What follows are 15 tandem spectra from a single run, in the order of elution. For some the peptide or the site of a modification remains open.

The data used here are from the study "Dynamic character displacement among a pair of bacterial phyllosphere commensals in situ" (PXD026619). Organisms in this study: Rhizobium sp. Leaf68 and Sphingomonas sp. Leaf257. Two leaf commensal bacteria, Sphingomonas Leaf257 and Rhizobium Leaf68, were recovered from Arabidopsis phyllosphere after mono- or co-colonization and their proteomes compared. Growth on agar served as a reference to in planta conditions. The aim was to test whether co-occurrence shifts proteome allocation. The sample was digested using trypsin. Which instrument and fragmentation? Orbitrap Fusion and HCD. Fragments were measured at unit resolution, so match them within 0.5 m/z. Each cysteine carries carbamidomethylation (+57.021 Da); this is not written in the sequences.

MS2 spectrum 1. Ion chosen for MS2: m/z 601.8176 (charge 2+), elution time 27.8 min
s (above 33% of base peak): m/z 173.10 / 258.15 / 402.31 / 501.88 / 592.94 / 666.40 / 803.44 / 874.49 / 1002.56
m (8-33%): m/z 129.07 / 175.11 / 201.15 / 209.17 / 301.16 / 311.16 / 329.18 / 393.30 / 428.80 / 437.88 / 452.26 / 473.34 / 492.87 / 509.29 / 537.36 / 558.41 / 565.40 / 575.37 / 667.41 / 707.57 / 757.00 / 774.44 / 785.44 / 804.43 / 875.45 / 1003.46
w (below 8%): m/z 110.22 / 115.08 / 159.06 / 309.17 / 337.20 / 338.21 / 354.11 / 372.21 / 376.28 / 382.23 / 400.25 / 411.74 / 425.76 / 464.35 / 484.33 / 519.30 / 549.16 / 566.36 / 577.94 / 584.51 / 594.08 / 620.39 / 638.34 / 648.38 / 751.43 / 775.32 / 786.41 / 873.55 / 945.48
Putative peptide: SLGAAHTINYR
Reliability: 99%
Peak annotations:
ion	m/z
H immonium	110.22
a2	173.10
y1	175.11
b2	201.15
b3	258.15
a4	301.16
b4-18	311.16
b4	329.18
y2	338.21
a5	372.21
b5-18	382.23
b5	400.25
y6^2	402.31
y7-18^2	428.80
y7^2	437.88
y3	452.26
y8^2	473.34
y9^2	501.88
a6	509.29
b6-18	519.30
b6	537.36
y10^2	558.41
y4	565.40
y4 13C	566.36
prec-18^2	592.94
b7-18	620.39
b7	638.34
y5-18	648.38
y5	666.40
y5 13C	667.41
b8	751.43
y6-18	785.44
y6	803.44
y6 13C	804.43
y7	874.49
y7 13C	875.45
y8	945.48
y9	1002.56
y9 13C	1003.46

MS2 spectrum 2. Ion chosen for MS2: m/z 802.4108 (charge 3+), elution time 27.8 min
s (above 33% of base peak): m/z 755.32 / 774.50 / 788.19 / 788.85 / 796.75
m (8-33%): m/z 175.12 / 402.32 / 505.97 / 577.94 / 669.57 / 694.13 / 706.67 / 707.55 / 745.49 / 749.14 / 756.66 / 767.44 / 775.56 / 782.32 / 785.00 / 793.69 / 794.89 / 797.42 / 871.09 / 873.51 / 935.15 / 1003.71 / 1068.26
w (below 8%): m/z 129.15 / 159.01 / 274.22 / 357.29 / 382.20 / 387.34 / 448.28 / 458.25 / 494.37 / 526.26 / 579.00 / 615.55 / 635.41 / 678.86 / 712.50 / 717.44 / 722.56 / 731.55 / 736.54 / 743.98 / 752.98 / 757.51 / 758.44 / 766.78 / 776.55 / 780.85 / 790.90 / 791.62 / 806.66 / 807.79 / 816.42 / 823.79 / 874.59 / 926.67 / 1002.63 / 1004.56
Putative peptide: no peptide assigned

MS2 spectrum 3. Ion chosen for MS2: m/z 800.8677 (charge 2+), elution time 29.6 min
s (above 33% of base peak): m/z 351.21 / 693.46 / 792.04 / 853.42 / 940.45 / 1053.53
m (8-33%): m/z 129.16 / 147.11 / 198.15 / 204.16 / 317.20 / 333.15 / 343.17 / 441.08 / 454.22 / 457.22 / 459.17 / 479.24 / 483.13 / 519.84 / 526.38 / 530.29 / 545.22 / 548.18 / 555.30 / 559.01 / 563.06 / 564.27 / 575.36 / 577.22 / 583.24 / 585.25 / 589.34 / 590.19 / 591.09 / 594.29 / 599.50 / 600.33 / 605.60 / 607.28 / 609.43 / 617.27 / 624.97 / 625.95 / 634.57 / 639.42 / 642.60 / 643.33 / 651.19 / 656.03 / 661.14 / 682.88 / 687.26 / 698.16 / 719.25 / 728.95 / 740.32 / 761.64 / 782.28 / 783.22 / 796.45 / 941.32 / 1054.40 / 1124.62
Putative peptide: GSATCALSGSN(deam)DKFGK
Reliability: 98%
Peak annotations:
ion	m/z
y1-18	129.16
y1	147.11
b3-18	198.15
y2	204.16
b4	317.20
y3-18	333.15
y3	351.21
b5-18	459.17
y4	479.24
b6-18	530.29
b6	548.18
y5	594.29
b7-18	643.33
y13^2	693.46
y14^2	728.95
prec-18^2	792.04
y7	796.45
y8	853.42
y9	940.45
y9 13C	941.32
y10	1053.53
y10 13C	1054.40
y11	1124.62

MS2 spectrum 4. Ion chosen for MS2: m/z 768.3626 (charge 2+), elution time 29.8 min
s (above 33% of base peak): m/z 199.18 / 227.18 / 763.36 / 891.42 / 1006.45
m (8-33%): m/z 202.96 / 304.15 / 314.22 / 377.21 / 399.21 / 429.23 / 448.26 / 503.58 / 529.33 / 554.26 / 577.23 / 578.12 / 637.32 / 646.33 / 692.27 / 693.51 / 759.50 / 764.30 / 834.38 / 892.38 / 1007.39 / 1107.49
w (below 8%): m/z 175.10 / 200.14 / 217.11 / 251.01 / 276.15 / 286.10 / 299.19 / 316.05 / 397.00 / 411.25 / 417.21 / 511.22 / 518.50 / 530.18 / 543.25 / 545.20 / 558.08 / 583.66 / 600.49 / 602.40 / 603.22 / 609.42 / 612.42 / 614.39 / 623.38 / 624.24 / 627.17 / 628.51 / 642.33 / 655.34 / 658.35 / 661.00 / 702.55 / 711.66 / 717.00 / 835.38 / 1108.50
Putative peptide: LLSDTN(deam)GAADEATTR
Reliability: 99%
Peak annotations:
ion	m/z
y1	175.10
a2	199.18
b2	227.18
y2	276.15
b3	314.22
y3	377.21
b4-18	411.25
b4	429.23
y4	448.26
y11^2	554.26
y5	577.23
y5 13C	578.12
y13-18^2	646.33
y13^2	655.34
y6	692.27
prec-18^2	759.50
y7	763.36
y7 13C	764.30
y8	834.38
y8 13C	835.38
y9	891.42
y9 13C	892.38
y10	1006.45
y10 13C	1007.39
y11	1107.49
y11 13C	1108.50

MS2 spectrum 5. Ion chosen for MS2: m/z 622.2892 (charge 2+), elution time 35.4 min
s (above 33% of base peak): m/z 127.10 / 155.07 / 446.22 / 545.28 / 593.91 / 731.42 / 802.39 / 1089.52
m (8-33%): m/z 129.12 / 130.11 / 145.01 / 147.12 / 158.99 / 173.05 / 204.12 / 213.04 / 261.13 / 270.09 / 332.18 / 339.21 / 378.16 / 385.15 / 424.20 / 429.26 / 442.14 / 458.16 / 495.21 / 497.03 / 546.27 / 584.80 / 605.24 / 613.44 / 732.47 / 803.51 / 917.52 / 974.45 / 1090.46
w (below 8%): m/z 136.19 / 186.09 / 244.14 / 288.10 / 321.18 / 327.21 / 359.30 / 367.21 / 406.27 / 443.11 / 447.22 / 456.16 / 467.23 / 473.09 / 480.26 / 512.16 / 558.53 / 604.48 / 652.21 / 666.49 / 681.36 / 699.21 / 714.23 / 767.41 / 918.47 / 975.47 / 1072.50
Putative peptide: GPN(deam)GDAWVNAGGK
Reliability: 99%
Peak annotations:
ion	m/z
a2	127.10
y1-18	129.12
y1	147.12
b2	155.07
W immonium	158.99
y2-18	186.09
y2	204.12
y3-17	244.14
y3	261.13
b3	270.09
b4	327.21
y4	332.18
b5-18	424.20
y5-17	429.26
b5	442.14
b5 13C	443.11
y5	446.22
y5 13C	447.22
b6-18	495.21
y6	545.28
y6 13C	546.27
y12-18^2	584.80
y12^2	593.91
prec-18^2	613.44
b7-18	681.36
b7	699.21
y7	731.42
y7 13C	732.47
y8	802.39
y8 13C	803.51
y9	917.52
y9 13C	918.47
y10	974.45
y10 13C	975.47
y11-17	1072.50
y11	1089.52
y11 13C	1090.46

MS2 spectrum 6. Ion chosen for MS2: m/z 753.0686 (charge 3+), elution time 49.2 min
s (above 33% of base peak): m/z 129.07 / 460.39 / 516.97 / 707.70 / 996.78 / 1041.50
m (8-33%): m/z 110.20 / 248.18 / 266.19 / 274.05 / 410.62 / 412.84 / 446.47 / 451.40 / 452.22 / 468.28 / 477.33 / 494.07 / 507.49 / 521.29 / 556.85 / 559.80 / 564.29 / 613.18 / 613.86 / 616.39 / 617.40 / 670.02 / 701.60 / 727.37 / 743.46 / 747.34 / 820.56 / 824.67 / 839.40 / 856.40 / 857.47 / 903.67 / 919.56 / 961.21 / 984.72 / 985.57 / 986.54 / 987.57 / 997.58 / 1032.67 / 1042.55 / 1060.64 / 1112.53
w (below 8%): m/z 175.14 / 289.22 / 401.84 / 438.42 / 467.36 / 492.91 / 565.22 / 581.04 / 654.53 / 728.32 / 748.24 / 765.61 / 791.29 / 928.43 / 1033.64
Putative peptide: no reliable match

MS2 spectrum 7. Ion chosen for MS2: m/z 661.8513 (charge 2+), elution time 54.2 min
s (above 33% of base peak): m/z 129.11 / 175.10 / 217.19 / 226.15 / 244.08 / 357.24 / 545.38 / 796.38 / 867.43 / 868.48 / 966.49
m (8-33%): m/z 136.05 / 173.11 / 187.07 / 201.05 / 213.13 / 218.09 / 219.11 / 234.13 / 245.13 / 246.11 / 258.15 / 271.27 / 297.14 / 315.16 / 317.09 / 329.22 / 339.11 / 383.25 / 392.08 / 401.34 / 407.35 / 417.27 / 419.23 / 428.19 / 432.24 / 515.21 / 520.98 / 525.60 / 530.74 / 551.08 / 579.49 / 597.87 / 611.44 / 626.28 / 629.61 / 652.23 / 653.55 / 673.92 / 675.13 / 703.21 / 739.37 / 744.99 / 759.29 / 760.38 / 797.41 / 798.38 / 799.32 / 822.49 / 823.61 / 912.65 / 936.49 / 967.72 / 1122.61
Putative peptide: GSVLVAGSYGN(deam)GLK
Reliability: 98%
Peak annotations:
ion	m/z
y1-18	129.11
Y immonium	136.05
b3-18	226.15
b3	244.08
y3	317.09
a4	329.22
b4-18	339.11
b4	357.24
a5	428.19
y4	432.24
y6	652.23
y7	739.37
y8	796.38
y8 13C	797.41
y9	867.43
y9 13C	868.48
y10	966.49

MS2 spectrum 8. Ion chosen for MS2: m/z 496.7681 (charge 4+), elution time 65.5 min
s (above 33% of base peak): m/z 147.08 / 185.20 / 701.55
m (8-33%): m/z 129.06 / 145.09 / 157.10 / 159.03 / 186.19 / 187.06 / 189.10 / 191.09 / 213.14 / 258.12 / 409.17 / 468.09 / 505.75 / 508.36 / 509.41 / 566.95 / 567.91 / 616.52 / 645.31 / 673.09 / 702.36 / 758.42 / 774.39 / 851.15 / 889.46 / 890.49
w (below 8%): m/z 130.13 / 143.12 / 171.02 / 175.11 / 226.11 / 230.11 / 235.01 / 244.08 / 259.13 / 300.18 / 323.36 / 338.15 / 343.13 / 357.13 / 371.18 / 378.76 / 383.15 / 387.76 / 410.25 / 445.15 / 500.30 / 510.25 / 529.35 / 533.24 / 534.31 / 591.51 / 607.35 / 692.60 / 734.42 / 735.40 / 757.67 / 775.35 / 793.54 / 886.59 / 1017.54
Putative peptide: VLADALGIVDKN(deam)EHVAYR
Reliability: 98%
Peak annotations:
ion	m/z
y1-18	157.10
y1	175.11
a2	185.20
b2	213.14
y2	338.15
a4	371.18
y6^2	387.76
y3	409.17
y3 13C	410.25
y12^3	468.09
y13^3	505.75
y4	508.36
y8^2	509.41
y9^2	566.95
y10^2	616.52
y5	645.31
y11^2	673.09
y12^2	701.55
y6	774.39
y6 13C	775.35
y14^2	793.54
y15^2	851.15
y16^2	886.59
y7	889.46
y7 13C	890.49
y8	1017.54

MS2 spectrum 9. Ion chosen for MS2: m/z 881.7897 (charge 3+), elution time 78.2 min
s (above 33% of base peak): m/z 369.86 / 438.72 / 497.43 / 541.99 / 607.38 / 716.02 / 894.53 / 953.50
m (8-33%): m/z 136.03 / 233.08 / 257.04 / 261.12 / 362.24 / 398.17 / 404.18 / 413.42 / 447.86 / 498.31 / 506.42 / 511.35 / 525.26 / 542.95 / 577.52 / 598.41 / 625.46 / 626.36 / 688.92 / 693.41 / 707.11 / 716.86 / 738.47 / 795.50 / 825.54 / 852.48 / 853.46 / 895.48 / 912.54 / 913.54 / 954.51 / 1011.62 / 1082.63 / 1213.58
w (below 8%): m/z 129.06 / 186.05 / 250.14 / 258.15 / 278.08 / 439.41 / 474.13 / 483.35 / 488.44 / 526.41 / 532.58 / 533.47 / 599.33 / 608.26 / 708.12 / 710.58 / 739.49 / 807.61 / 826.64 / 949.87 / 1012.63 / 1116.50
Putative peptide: R(me)GGIINLSSVAANYPYTGGNVYGGTK
Reliability: 80%
Peak annotations:
ion	m/z
y1-18	129.06
Y immonium	136.03
y4	362.24
b7^2 or y7^2	369.86
b4 or y8^2	398.17
b8^2	413.42
a5	483.35
b10^2	506.42
b5	511.35
y5	525.26
y5 13C	526.41
b11^2	541.99
b12^2	577.52
b6	625.46
b6 13C	626.36
y13^2	688.92
b14-18^2	707.11
a7	710.58
b14^2	716.02
b7 or y7	738.47
y8	795.50
b8	825.54
b8 13C	826.64
y9	852.48
y9 13C	853.46
b9-18	894.53
b9	912.54
b9 13C	913.54
b10	1011.62
b10 13C	1012.63
b11	1082.63
y11	1116.50
y12	1213.58

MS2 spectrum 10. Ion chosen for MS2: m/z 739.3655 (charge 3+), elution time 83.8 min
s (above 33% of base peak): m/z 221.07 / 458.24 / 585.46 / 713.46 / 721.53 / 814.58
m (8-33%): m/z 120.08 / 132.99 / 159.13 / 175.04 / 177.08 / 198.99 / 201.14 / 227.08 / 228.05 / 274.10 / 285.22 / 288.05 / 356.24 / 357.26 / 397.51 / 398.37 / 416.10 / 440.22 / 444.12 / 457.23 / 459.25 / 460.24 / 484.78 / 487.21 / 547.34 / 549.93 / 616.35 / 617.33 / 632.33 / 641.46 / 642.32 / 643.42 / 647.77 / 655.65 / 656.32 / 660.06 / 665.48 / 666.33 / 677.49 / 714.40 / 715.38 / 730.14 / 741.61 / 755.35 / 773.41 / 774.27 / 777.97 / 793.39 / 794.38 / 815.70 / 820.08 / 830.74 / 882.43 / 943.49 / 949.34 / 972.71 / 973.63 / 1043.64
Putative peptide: CGIETVILCPEETPEVNVR at M+1
Reliability: 99%
Peak annotations:
ion	m/z
a1	132.99
y1	175.04
y2	274.10
y6^2	357.26
b4	460.24
y4	487.21
y10^2	585.46
y5	616.35
a6	632.33
b6-18	642.32
y11^2	665.48
y6	713.46
y6 13C	714.40
b7-18	755.35
b7	773.41
y7	814.58
y7 13C	815.70
y8	943.49

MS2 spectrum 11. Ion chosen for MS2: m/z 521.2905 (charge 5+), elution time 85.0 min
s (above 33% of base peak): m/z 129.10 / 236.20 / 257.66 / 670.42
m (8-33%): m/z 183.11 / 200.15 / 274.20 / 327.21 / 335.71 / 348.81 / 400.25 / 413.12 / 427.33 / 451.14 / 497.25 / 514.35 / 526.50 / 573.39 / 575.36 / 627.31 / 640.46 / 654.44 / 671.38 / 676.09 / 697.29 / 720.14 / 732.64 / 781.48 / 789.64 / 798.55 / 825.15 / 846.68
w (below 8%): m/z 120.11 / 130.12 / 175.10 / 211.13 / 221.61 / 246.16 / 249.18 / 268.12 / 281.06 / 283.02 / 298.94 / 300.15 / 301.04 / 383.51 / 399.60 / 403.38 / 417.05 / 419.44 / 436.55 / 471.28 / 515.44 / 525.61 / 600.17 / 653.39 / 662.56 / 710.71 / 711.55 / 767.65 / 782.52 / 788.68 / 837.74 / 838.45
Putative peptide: (carb)-AKRDPIGVFHDALNNIKPGIEVR
Reliability: 45%
Peak annotations:
ion	m/z
F immonium	120.11
y1	175.10
b3^2	200.15
b4^2	257.66
y2	274.20
y6^2	335.71
y3	403.38
b11^3	427.33
b12^3	451.14
b4-17	497.25
b4	514.35
b4 13C	515.44
y5	573.39
y15^3	575.36
y17^3 or y11^2	627.31
b11^2	640.46
y12^2	662.56
y6	670.42
y6 13C	671.38
b12^2	676.09
y19^3	697.29
y13^2	720.14
b13^2	732.64
b7	781.48
b7 13C	782.52
y14^2	788.68
b14^2	789.64
y7	798.55
b15^2	846.68

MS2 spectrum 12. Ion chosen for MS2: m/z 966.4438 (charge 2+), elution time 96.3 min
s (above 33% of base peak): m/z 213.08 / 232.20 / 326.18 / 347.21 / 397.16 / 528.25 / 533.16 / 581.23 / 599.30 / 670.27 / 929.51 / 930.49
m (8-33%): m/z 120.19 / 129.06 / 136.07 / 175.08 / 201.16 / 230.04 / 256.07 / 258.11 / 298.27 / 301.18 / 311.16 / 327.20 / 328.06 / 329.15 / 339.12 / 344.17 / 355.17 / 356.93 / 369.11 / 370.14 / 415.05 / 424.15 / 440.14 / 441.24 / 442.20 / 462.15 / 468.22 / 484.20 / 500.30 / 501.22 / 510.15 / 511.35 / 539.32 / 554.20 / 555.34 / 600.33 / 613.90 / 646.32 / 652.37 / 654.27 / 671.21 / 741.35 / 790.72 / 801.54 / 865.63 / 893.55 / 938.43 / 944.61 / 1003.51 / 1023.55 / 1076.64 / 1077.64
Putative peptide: SDPDLAAADFPWIADN(deam)GR
Reliability: 99%
Peak annotations:
ion	m/z
F immonium	120.19
a2 or y1	175.08
y2	232.20
y3-18	329.15
y3	347.21
b4-18	397.16
b4	415.05
y4	462.15
a5	500.30
b5-18	510.15
b5	528.25
y5	533.16
b6-18	581.23
b6	599.30
b6 13C	600.33
y6	646.32
b7-18	652.37
b7	670.27
b7 13C	671.21
b8	741.35
y16^2	865.63
y8	929.51
y8 13C	930.49
b10	1003.51
y9	1076.64
y9 13C	1077.64

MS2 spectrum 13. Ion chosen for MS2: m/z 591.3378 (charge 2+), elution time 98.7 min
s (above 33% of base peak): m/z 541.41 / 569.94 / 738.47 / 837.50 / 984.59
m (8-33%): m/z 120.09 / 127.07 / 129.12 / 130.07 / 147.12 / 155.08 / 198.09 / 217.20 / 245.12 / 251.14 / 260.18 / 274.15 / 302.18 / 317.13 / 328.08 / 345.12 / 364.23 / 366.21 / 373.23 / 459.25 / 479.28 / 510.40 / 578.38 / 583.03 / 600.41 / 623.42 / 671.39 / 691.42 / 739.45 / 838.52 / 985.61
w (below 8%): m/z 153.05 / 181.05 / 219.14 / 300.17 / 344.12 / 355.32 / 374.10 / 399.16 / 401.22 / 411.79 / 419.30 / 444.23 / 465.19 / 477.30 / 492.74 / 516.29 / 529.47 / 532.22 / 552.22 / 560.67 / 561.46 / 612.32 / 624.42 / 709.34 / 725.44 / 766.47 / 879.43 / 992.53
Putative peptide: (carb)-GPFVDLHLLK
Reliability: 70%
Peak annotations:
ion	m/z
F immonium	120.09
y1-18	129.12
y1	147.12
b2-17	181.05
b2	198.09
y2	260.18
a3	317.13
b3	345.12
y3-18	355.32
y3	373.23
y3 13C	374.10
y7^2	419.30
b4	444.23
y8^2	492.74
y4	510.40
y9^2	541.41
y5	623.42
y5 13C	624.42
y6	738.47
y6 13C	739.45
y7	837.50
y7 13C	838.52
y8	984.59
y8 13C	985.61

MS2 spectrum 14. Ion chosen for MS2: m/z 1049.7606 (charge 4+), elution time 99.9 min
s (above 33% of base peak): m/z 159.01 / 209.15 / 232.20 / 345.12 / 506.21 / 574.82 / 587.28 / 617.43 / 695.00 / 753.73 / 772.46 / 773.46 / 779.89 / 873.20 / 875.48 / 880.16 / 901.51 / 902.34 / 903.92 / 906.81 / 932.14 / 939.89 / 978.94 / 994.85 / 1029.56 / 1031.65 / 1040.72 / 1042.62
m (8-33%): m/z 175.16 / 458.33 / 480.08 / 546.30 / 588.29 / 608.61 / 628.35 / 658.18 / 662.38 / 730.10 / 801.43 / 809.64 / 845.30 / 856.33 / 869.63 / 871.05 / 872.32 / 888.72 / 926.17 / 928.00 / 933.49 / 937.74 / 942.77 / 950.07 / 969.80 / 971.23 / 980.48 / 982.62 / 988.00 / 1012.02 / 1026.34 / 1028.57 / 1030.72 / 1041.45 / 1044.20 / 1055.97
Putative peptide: AHSLAVDWGSHFVDAGHQGHINAASGLGWWQEGQELLGR at M+2
Reliability: 98%
Peak annotations:
ion	m/z
W immonium	159.01
y1	175.16
b2	209.15
y2	232.20
y3	345.12
y4	458.33
y5	587.28
y5 13C	588.29
y10^2	608.61
y12^2	730.10
y7	772.46
y7 13C	773.46
y8	901.51
y8 13C	902.34
b28^3	932.14
y28^3	1012.02
y9	1029.56
y9 13C	1030.72
b20^2 or b30^3	1055.97

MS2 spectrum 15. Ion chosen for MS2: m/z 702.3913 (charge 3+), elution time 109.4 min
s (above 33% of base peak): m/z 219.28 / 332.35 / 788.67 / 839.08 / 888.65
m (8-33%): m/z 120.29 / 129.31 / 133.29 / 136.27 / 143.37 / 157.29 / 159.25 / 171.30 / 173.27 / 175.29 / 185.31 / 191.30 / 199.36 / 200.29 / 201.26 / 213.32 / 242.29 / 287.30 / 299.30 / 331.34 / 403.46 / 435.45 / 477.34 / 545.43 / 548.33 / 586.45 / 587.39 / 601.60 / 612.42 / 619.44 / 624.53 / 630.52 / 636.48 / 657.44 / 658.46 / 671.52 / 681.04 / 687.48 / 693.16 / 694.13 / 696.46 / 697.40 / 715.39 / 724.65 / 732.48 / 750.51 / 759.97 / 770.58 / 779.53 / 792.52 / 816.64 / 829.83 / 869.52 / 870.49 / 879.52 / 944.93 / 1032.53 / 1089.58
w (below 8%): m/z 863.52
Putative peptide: IGSAPQ(deam)ASIKPLAPDLAAVER
Reliability: 30%
Peak annotations:
ion	m/z
b2	171.30
y1	175.29
y5	545.43
y13^2	697.40
b15-18^2	715.39
b15^2	724.65
b17^2	816.64